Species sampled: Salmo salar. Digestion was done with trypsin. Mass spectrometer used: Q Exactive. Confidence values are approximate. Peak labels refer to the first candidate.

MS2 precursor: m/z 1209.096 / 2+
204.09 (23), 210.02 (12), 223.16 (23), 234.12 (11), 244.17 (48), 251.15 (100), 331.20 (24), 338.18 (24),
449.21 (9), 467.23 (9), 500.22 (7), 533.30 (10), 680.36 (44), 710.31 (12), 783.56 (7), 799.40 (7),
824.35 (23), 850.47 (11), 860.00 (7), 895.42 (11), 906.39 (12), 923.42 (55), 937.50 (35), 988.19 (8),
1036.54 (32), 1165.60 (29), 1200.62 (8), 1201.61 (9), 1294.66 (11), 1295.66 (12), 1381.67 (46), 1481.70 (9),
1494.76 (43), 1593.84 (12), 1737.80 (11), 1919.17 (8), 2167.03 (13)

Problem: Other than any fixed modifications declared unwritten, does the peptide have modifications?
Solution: None.

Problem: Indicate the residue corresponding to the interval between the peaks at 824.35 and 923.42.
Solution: The two peaks differ by 99.07; this matches valine (V), residue mass 99.07.

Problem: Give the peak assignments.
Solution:
b2 251.15
b8 923.42
y2 244.17
y13 1381.67
y6 680.36
y14 1494.76
y9 937.50
y11 1165.60
y3 331.20
b3 338.18
a2 223.16
b7 824.35
y20 2167.03
b6 710.31
b8-NH3 906.39
y12 isotope 1295.66
y15 1593.84
y12 1294.66
y8 850.47
b16 1737.80
y5 533.30
b4-H2O 449.21
b4 467.23

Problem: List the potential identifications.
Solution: LHSEQDNVLSEEVSGIFTTSPK
Conf.: very high, 99%

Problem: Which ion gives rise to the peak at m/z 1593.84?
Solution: mz=1593.84; ion=y15; description=the last 15 residues (VLSEEVSGIFTTSPK), charge 1+

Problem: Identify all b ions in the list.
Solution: b2, b3, b4, b6, b7, b8 and b16.

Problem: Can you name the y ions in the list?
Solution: y2, y3, y5, y6, y8, y9, y11, y12, y13, y14, y15 and y20.